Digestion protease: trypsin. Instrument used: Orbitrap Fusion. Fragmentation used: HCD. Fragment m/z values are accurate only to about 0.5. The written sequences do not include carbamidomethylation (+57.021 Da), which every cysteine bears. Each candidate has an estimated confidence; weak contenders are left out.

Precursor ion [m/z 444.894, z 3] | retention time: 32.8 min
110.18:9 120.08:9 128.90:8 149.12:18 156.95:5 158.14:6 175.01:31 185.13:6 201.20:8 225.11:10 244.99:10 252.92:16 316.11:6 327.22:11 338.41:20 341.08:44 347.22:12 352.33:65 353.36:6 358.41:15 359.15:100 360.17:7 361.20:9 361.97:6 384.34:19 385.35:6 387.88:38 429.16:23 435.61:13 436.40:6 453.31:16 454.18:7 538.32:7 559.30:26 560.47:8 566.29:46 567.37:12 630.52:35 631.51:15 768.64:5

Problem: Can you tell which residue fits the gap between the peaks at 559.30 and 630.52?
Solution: Difference 71.22, in line with alanine (A) (residue mass 71.04).

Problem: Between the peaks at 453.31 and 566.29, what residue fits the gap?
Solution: Gap of 112.98 observed, consistent with residue mass 113.08 for leucine or isoleucine (L/I).

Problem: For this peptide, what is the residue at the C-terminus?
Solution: Residue: arginine (R).

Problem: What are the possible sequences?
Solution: HDEALHALVGDR (confidence 0.99)

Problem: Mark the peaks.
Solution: 352.33 is b6²⁺, 566.29 is b5, 387.88 is b7²⁺, 630.52 is y6, 175.01 is y1, 559.30 is y5, 429.16 is y4-NH3, 384.34 is y7²⁺, 453.31 is b4, 252.92 is b2 or b7-H2O³⁺, 631.51 is y6 isotope, 567.37 is b5 isotope, 347.22 is y3, 225.11 is a2, 361.20 is y10³⁺, 110.18 is Imm-H, 560.47 is y5 isotope, 538.32 is a5, 454.18 is b4 isotope, 316.11 is y6²⁺, 158.14 is y1-NH3

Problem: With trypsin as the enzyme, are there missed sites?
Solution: Missed sites: 0.

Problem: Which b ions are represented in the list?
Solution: b4, b5, b6 and b7.

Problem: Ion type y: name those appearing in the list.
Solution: y1, y3, y5, y6, y7 and y10.